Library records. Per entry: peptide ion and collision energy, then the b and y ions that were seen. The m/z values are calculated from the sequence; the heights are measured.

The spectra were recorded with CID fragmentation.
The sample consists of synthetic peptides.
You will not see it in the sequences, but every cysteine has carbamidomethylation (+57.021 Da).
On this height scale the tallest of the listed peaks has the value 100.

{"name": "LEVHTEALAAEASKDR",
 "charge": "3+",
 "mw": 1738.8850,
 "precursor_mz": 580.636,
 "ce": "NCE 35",
 "ions": [[175.119, 6, "y(1)"], [209.624, 1, "y(3)^2"], [243.134, 19, "b(2)"], [253.140, 1, "y(4)^2"], [288.659, 6, "y(5)^2"], [290.146, 5, "y(2)"], [342.202, 4, "b(3)"], [353.180, 4, "y(6)^2"], [388.698, 8, "y(7)^2"], [390.698, 2, "b(7)^2"], [418.241, 6, "y(3)"], [424.217, 9, "y(8)^2"], [447.240, 3, "b(8)^2"], [479.261, 9, "b(4)"], [480.759, 6, "y(9)^2"], [482.759, 5, "b(9)^2"], [505.273, 24, "y(4)"], [516.278, 11, "y(10)^2"], [518.277, 4, "b(10)^2"], [576.310, 11, "y(5)"], [618.317, 3, "b(12)^2"], [631.323, 63, "y(12)^2"], [661.833, 2, "b(13)^2"], [699.852, 87, "y(13)^2"], [705.353, 18, "y(6)"], [709.352, 3, "b(6)"], [725.880, 2, "b(14)^2"], [749.386, 100, "y(14)^2"], [776.390, 16, "y(7)"], [780.389, 9, "b(7)"], [783.394, 21, "b(15)^2"], [813.908, 14, "y(15)^2"], [847.427, 9, "y(8)"], [893.473, 10, "b(8)"], [960.511, 2, "y(9)"], [964.510, 10, "b(9)"], [1031.548, 1, "y(10)"], [1035.547, 5, "b(10)"], [1160.591, 2, "y(11)"], [1164.589, 2, "b(11)"], [1261.638, 1, "y(12)"]]}

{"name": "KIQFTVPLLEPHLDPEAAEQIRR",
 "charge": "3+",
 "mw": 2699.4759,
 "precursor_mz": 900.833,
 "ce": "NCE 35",
 "ions": [[359.218, 1, "b(6)^2"], [370.245, 1, "b(3)"], [422.243, 4, "y(7)^2"], [517.313, 3, "b(4)"], [535.291, 63, "y(9)^2"], [572.363, 3, "y(4)"], [618.361, 2, "b(5)"], [649.347, 2, "y(11)^2"], [701.405, 2, "y(5)"], [702.406, 2, "b(12)^2"], [717.429, 13, "b(6)"], [717.876, 5, "y(12)^2"], [758.948, 2, "b(13)^2"], [766.402, 23, "y(13)^2"], [772.442, 2, "y(6)"], [814.482, 8, "b(7)"], [816.461, 6, "b(14)^2"], [830.924, 4, "y(14)^2"], [843.480, 3, "y(7)"], [864.988, 4, "b(15)^2"], [887.466, 6, "y(15)^2"], [929.509, 1, "b(16)^2"], [944.008, 2, "y(16)^2"], [972.522, 2, "y(8)"], [992.534, 100, "y(17)^2"], [1000.546, 2, "b(18)^2"], [1040.650, 2, "b(9)"], [1042.068, 9, "y(18)^2"], [1065.068, 3, "b(19)^2"], [1069.575, 27, "y(9)"], [1092.592, 19, "y(19)^2"], [1129.097, 2, "b(20)^2"], [1166.126, 23, "y(20)^2"], [1169.693, 6, "b(10)"], [1184.602, 1, "y(10)"], [1185.639, 2, "b(21)^2"], [1230.156, 14, "y(21)^2"], [1263.689, 5, "b(22)^2"], [1286.698, 9, "y(22)^2"], [1631.916, 12, "b(14)"]]}

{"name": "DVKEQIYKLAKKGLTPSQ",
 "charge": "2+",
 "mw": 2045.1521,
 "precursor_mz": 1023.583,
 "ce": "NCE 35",
 "ions": [[331.161, 17, "y(3)"], [432.209, 8, "y(4)"], [472.240, 5, "b(4)"], [600.299, 5, "b(5)"], [602.314, 5, "y(6)"], [667.396, 1, "y(12)^2"], [713.383, 14, "b(6)"], [722.930, 1, "b(12)^2"], [723.938, 2, "y(13)^2"], [730.409, 31, "y(7)"], [751.440, 6, "b(13)^2"], [787.967, 6, "y(14)^2"], [807.983, 12, "b(14)^2"], [852.488, 12, "y(15)^2"], [858.504, 100, "y(8)"], [876.446, 9, "b(7)"], [907.033, 4, "b(16)^2"], [916.536, 15, "y(16)^2"], [929.541, 34, "y(9)"], [950.549, 43, "b(17)^2"], [966.070, 57, "y(17)^2"], [1004.541, 13, "b(8)"], [1042.625, 20, "y(10)"], [1117.625, 24, "b(9)"], [1170.720, 22, "y(11)"], [1188.662, 30, "b(10)"], [1316.757, 23, "b(11)"], [1333.784, 25, "y(12)"], [1444.852, 25, "b(12)"], [1446.868, 13, "y(13)"], [1501.874, 5, "b(13)"], [1574.927, 5, "y(14)"], [1614.958, 16, "b(14)"], [1703.969, 2, "y(15)"], [1716.005, 22, "b(15)"]]}

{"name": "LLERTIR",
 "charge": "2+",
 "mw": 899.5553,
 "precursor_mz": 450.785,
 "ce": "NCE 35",
 "ions": [[175.119, 63, "y(1)"], [227.175, 24, "b(2)"], [273.180, 100, "y(4)^2"], [288.203, 10, "y(2)"], [337.701, 10, "y(5)^2"], [356.218, 2, "b(3)"], [389.251, 26, "y(3)"], [394.243, 31, "y(6)^2"], [512.319, 10, "b(4)"], [545.352, 4, "y(4)"], [613.367, 21, "b(5)"], [674.394, 8, "y(5)"], [726.451, 79, "b(6)"], [787.478, 2, "y(6)"]]}

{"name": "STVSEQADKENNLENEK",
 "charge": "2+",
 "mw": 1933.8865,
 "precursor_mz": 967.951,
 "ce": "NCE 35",
 "ions": [[276.155, 2, "y(2)"], [375.187, 4, "b(4)"], [390.198, 35, "y(3)"], [495.230, 1, "y(8)^2"], [504.230, 6, "b(5)"], [519.241, 25, "y(4)"], [559.278, 2, "y(9)^2"], [595.270, 2, "b(11)^2"], [616.791, 2, "y(10)^2"], [632.289, 31, "b(6)"], [652.292, 3, "b(12)^2"], [703.326, 10, "b(7)"], [708.834, 14, "b(13)^2"], [716.339, 25, "y(12)^2"], [746.368, 27, "y(6)"], [773.355, 3, "b(14)^2"], [780.860, 16, "y(13)^2"], [818.353, 24, "b(8)"], [824.376, 73, "y(14)^2"], [830.376, 2, "b(15)^2"], [860.411, 59, "y(7)"], [873.911, 49, "y(15)^2"], [894.898, 29, "b(16)^2"], [924.435, 10, "y(16)^2"], [946.448, 17, "b(9)"], [989.453, 48, "y(8)"], [1075.490, 33, "b(10)"], [1117.548, 100, "y(9)"], [1189.533, 23, "b(11)"], [1232.575, 58, "y(10)"], [1303.576, 80, "b(12)"], [1416.660, 26, "b(13)"], [1431.671, 20, "y(12)"], [1545.703, 27, "b(14)"], [1560.714, 6, "y(13)"], [1647.746, 9, "y(14)"], [1659.746, 9, "b(15)"], [1788.788, 7, "b(16)"]]}

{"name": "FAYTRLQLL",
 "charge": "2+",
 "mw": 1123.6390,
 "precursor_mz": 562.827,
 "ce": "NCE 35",
 "ions": [[219.113, 12, "b(2)"], [245.186, 21, "y(2)"], [373.245, 4, "y(3)"], [382.176, 5, "b(3)"], [440.737, 19, "b(7)^2"], [453.774, 17, "y(7)^2"], [483.224, 25, "b(4)"], [486.329, 5, "y(4)"], [489.293, 23, "y(8)^2"], [497.279, 100, "b(8)^2"], [639.325, 11, "b(5)"], [642.430, 7, "y(5)"], [743.477, 17, "y(6)"], [752.409, 16, "b(6)"], [880.468, 49, "b(7)"], [906.541, 39, "y(7)"], [977.578, 3, "y(8)"], [993.552, 6, "b(8)"]]}

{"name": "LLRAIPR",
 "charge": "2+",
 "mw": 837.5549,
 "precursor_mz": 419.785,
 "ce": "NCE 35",
 "ions": [[175.119, 23, "y(1)"], [272.172, 18, "y(2)"], [383.277, 5, "b(3)"], [385.256, 5, "y(3)"], [454.314, 14, "b(4)"], [456.293, 16, "y(4)"], [567.398, 100, "b(5)"], [664.450, 16, "b(6)"]]}

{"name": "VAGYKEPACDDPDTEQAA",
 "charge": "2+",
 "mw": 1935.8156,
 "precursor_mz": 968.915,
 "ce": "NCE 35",
 "ions": [[289.151, 1, "y(3)"], [391.198, 3, "b(4)"], [418.193, 2, "y(4)"], [519.293, 5, "b(5)"], [648.335, 23, "b(6)"], [731.321, 35, "y(7)"], [745.388, 3, "b(7)"], [760.322, 2, "b(14)^2"], [773.820, 3, "y(14)^2"], [816.425, 16, "b(8)"], [824.843, 4, "b(15)^2"], [846.348, 18, "y(8)"], [855.352, 24, "y(15)^2"], [883.862, 34, "y(16)^2"], [888.873, 37, "b(16)^2"], [919.381, 6, "y(17)^2"], [924.391, 100, "b(17)^2"], [961.375, 4, "y(9)"], [976.456, 3, "b(9)"], [1091.483, 9, "b(10)"], [1121.405, 7, "y(10)"], [1192.442, 1, "y(11)"], [1206.510, 38, "b(11)"], [1289.495, 26, "y(12)"], [1418.589, 16, "b(13)"], [1519.637, 4, "b(14)"], [1546.633, 3, "y(14)"], [1648.680, 9, "b(15)"]]}